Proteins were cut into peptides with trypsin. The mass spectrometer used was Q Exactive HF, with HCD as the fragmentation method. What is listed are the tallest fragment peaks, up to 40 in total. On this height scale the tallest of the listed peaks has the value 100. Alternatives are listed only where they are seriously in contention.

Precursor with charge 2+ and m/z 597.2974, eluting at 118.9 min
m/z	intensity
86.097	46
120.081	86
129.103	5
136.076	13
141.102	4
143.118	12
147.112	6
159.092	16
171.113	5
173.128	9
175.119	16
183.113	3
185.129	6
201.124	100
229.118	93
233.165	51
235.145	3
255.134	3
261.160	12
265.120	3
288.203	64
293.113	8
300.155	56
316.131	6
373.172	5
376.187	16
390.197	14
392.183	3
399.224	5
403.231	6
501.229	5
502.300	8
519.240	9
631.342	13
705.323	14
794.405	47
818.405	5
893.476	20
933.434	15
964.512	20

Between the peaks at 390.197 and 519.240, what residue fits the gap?
The peaks are 129.043 apart, matching glutamate (E) with residue mass 129.043.

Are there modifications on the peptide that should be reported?
None.

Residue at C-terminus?
K (lysine).

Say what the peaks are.
y1+ +K (147.112), y3+ +NE (390.197), y4+ +E (519.240), y5+ +W (705.323), y6+ +I (818.405), y7+ +D (933.434), b2+ +FL (261.160), b3+ +D (376.187), y1-H2O+ (129.103), y3-NH3+ (373.172), y4-H2O+ (501.229), a2+ (233.165), immonium L/I (86.097), immonium F (120.081), immonium W (159.092)

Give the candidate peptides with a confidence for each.
FLDIWENEK
Match confidence: very high, 99%
Further peaks fit a co-eluting peptide: DLAVYEVDLR/2 at m/z 596.82, with y1+ (175.119), b2+ (229.118), y2+ (288.203), b3+ (300.155), b4+ (399.224), y3+ (403.231), y4+ (502.300), y5+ (631.342), y6+ (794.405), y7+ (893.476), y8+ (964.512)